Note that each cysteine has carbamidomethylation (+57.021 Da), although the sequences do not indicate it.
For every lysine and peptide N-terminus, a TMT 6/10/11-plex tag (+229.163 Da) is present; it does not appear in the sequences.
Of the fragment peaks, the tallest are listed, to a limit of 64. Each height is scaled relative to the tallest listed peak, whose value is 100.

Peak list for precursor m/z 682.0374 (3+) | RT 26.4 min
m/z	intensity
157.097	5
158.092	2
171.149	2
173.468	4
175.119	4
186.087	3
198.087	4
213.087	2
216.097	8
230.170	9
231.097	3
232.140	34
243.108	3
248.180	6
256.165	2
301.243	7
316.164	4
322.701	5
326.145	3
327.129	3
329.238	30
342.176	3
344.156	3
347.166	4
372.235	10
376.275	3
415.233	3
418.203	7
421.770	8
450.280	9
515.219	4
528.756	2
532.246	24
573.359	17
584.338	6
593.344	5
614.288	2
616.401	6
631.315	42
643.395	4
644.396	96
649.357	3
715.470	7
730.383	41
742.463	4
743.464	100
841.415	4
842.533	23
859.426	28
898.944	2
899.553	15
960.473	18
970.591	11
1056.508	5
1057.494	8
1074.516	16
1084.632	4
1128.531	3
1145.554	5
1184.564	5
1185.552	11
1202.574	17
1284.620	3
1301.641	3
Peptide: VPFAVVGANTEVVNADGR
Est. probability: 99%
Elemental formula: C87[13C]4H147N24[15N]O28 | Bonds covered: 16 of 17 | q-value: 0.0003 | Taxon: Chaetomium thermophilum | Neutral mass: 2043.090 Da | Order not fixed by the main ion series: P2-F3
Annotation: 157.10 is internal-VG | 158.09 is y1-NH3 | 175.12 is y1 | 186.09 is internal-AN | 198.09 is internal-NT-H2O | 213.09 is internal-TE-H2O | 216.10 is internal-NT | 230.17 is whole tag | 231.10 is internal-TE | 232.14 is y2 | 243.11 is internal-GAN | 256.17 is internal-VVG | 301.24 is a1 | 316.16 is y6^2 | 329.24 is b1 | 342.18 is internal-VGAN | 344.16 is internal-GANT | 347.17 is y3 | 415.23 is internal-PFAV | 418.20 is y4 | 515.22 is y5-NH3 | 528.76 is y10-H2O^2 | 532.25 is y5 | 573.36 is b3 | 614.29 is y6-NH3 | 616.40 is a4 | 631.32 is y6 | 644.40 is b4 | 715.47 is a5 | 730.38 is y7 | 743.46 is b5 | 841.42 is y8-H2O | 842.53 is b6 | 859.43 is y8 | 899.55 is b7 | 960.47 is y9 | 970.59 is b8 | 1056.51 is y10-H2O | 1057.49 is y10-NH3 | 1074.52 is y10 | 1084.63 is b9 | 1128.53 is y11-NH3 | 1145.55 is y11 | 1184.56 is y12-H2O | 1185.55 is y12-NH3 | 1202.57 is y12 | 1284.62 is y13-NH3 | 1301.64 is y13

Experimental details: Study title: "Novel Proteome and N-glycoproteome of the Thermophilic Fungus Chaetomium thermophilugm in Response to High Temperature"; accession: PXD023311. The material is from Thermochaetoides thermophila. Sample conditions: strain: CGMCC 3.17990; material: mycelium; medium: CCM medium; time: 3 days growth; temperature: 30, 50 and 55 °C mixed in one TMT set; fraction: 7. Protein cleavage by trypsin. Run on Q Exactive Plus, fragmented with HCD.